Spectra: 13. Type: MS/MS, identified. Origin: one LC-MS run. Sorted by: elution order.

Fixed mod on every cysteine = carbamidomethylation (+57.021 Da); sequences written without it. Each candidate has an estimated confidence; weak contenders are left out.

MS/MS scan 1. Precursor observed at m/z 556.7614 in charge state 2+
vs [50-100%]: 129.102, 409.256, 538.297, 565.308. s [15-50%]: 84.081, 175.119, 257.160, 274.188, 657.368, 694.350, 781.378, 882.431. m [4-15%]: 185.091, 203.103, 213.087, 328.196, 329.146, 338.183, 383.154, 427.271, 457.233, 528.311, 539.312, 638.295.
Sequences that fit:
1. ETTSEGAVYR, 0.90
Mass error: -5.7 ppm | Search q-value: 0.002 | Neutral mass: 1111.508 Da
Interpreted peaks:
175.119  y1
203.103  a2
213.087  b2-H2O
338.183  y2
565.308  y5
694.350  y6
781.378  y7
882.431  y8

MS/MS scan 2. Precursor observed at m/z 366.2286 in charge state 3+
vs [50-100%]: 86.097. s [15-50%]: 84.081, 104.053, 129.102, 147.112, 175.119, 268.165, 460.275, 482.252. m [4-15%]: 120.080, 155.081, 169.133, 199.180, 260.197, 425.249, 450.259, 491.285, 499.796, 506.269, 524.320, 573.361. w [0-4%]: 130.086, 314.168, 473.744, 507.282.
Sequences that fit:
1. KQPAVIAEIK, 0.99
Mass error: -1.1 ppm | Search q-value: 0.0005 | Neutral mass: 1095.664 Da
Interpreted peaks:
84.081  K-NH3 immonium
86.097  L/I immonium
120.080  b2-H2O 2+
129.102  y1-H2O
130.086  y1-NH3
147.112  y1
260.197  y2
268.165  int PAV
314.168  int IAE
425.249  b4
460.275  y4
524.320  b5
573.361  y5

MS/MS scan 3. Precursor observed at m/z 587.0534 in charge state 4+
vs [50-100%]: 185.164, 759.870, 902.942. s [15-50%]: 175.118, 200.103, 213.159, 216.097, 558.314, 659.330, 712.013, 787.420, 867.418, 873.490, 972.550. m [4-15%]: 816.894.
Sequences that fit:
1. VLSAGIATNPNHRPQQDELER, 0.90
Mass error: -1.7 ppm | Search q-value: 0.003 | Neutral mass: 2344.184 Da
Interpreted peaks:
175.118  y1
185.164  a2
213.159  b2
216.097  int TN
759.870  y12 2+
816.894  y13 2+
867.418  y14 2+
902.942  y15 2+

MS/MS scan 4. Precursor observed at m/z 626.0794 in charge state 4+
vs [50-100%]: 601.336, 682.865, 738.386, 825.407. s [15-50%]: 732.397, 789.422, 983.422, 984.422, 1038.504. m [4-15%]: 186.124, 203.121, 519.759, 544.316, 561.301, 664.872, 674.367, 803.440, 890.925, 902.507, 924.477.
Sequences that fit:
1. NQRPELWNVYNGKVNKGESIR, 0.90
Mass error: -2.0 ppm | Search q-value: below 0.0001 | Neutral mass: 2500.288 Da
Interpreted peaks:
186.124  int GK
519.759  b8 2+
544.316  y10 2+
561.301  y5
601.336  y11 2+
674.367  y12-NH3 2+
682.865  y12 2+
732.397  y13 2+
738.386  b6
789.422  y14 2+
803.440  y7
902.507  y8
924.477  b7
1038.504  b8

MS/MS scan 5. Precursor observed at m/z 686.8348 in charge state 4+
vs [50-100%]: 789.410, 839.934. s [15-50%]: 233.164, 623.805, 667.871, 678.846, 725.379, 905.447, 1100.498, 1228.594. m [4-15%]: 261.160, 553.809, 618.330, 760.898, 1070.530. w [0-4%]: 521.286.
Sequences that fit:
1. IFSEQGSWMTGADVEGGNKGHRPGVK, 0.90
Mass error: -1.3 ppm | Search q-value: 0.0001 | Neutral mass: 2743.310 Da
Interpreted peaks:
233.164  a2
261.160  b2
553.809  y11 2+
618.330  y12 2+
667.871  y13 2+
725.379  y14 2+
760.898  y15 2+
789.410  y16 2+
839.934  y17 2+
905.447  y18 2+
1070.530  y21 2+

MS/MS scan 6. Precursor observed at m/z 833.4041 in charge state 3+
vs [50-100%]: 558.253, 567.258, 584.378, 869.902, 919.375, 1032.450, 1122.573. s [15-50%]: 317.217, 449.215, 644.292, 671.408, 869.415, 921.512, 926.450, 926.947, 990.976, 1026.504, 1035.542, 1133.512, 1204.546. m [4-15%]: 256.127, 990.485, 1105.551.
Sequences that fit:
1. RYEPEEDLTATASNSYSPAVGIK, 0.99
Mass error: -2.7 ppm | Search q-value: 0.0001 | Neutral mass: 2497.190 Da
Interpreted peaks:
256.127  int SPA
317.217  y3
449.215  b3
558.253  b9-H2O 2+
567.258  b9 2+
584.378  y6
644.292  b11-H2O 2+
671.408  y7
919.375  b7
921.512  y9
1032.450  b8
1035.542  y10
1105.551  y11-NH3
1122.573  y11
1133.512  b9
1204.546  b10

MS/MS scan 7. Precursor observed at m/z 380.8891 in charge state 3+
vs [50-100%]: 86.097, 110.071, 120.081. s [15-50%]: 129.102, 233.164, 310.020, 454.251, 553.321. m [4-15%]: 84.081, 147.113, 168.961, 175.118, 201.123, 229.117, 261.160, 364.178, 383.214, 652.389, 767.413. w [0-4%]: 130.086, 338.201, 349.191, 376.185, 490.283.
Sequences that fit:
1. IFLDVVAAHR, 0.99
Mass error: +0.3 ppm | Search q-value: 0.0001 | Neutral mass: 1139.645 Da
Interpreted peaks:
86.097  L/I immonium
110.071  H immonium
120.081  F immonium
175.118  y1
201.123  int LD-CO
229.117  int LD
233.164  a2
261.160  b2
376.185  int FLD
383.214  y3
454.251  y4
553.321  y5
652.389  y6
767.413  y7

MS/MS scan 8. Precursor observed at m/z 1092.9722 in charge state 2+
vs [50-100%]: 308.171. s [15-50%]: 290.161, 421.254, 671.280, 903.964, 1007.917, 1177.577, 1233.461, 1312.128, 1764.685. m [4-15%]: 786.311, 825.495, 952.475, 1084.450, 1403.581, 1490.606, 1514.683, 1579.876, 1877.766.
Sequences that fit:
1. GLHINCSGLSSSWDNCYSK, 0.90
Mass error: -3.0 ppm | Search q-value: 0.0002 | Neutral mass: 2183.930 Da
Interpreted peaks:
290.161  b3-H2O
308.171  b3
421.254  b4
671.280  y5
786.311  y6
952.475  b9
1007.917  y17 2+
1084.450  p-NH3 2+
1233.461  y10
1403.581  y12
1490.606  y13
1514.683  b14
1764.685  y15
1877.766  y16

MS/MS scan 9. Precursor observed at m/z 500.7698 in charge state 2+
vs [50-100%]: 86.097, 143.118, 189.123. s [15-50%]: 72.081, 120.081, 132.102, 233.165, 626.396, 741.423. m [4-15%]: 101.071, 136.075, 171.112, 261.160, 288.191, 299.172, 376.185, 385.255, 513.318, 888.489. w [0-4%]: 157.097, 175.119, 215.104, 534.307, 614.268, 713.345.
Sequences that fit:
1. GLQAEDVVGL, 0.99
Mass error: +1.4 ppm | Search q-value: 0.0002 | Neutral mass: 999.525 Da
Interpreted peaks:
72.081  V immonium
86.097  L/I immonium
101.071  Q immonium
132.102  y1
143.118  a2
157.097  int VG
171.112  b2
189.123  y2
215.104  int DV
288.191  y3
299.172  b3
713.345  b7

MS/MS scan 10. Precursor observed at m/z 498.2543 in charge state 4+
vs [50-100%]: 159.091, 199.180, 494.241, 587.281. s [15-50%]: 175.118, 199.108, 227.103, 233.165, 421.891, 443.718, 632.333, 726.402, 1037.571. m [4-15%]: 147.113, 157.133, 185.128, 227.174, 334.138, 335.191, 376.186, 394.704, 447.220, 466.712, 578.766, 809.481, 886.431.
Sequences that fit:
1. IFDALSGLWTCGAGHTRK, 0.90
Mass error: -0.5 ppm | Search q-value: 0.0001 | Neutral mass: 1988.988 Da
Interpreted peaks:
147.113  y1
157.133  int AL-CO
159.091  W immonium
185.128  int AL
233.165  a2
334.138  int FDA
335.191  y6 2+
376.186  b3
443.718  y8 2+
447.220  b4
494.241  y9 2+
578.766  y10-NH3 2+
587.281  y10 2+
726.402  y7
886.431  y8

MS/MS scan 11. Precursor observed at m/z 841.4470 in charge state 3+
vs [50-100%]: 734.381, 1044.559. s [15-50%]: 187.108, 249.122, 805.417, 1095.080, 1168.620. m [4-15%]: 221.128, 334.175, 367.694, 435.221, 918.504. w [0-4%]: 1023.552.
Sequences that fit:
1. SVFTPVTRPELETFLAPYELGR, 0.90
Mass error: -1.0 ppm | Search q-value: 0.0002 | Neutral mass: 2521.319 Da
Interpreted peaks:
187.108  b2
221.128  int FT-CO
249.122  int FT
334.175  b3
367.694  y6 2+
435.221  b4
734.381  y6
805.417  y7
918.504  y8
1044.559  y18 2+
1095.080  y19 2+
1168.620  y20 2+

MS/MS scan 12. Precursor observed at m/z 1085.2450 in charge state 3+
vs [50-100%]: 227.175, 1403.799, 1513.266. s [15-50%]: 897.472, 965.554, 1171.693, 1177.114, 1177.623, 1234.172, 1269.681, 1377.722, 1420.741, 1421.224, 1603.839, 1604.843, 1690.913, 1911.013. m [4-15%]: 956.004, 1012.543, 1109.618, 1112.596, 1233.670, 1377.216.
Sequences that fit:
1. IIGQSSDSIESILGYSAEPELVHRDNLVLV, 0.90
Mass error: +7.8 ppm | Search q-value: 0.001 | Neutral mass: 3252.713 Da
Interpreted peaks:
227.175  b2
956.004  y17 2+
965.554  y8
1012.543  y18 2+
1112.596  y20 2+
1177.114  y21 2+
1177.623  y21 2+ iso1
1233.670  y22 2+
1234.172  y22 2+ iso1
1403.799  y12
1690.913  y15
1911.013  y17

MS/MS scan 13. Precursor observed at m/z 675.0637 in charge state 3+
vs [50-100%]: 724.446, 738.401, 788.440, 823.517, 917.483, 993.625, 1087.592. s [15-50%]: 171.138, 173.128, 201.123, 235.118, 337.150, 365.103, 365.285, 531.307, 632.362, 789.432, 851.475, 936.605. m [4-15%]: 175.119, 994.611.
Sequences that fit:
1. RLGVIGAGVIGLELGSVWAR, 0.90
Mass error: -2.3 ppm | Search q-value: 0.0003 | Neutral mass: 2022.169 Da
Interpreted peaks:
175.119  y1
531.307  y4
724.446  b8
788.440  y7
823.517  b9
917.483  y8
936.605  b10
993.625  b11
1087.592  y10

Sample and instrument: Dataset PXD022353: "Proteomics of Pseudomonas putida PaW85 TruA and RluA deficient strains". Sample origin: Pseudomonas putida KT2440. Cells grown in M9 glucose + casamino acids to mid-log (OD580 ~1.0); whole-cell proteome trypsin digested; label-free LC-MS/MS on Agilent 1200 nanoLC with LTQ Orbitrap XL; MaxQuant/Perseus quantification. Sample details: strain: PaW85 (KT2440 isogenic); material: whole cells; genotype: wild type; medium: M9 glucose + casamino acids; time: mid-log phase. Protease for the digest: trypsin. MS used: LTQ Orbitrap XL.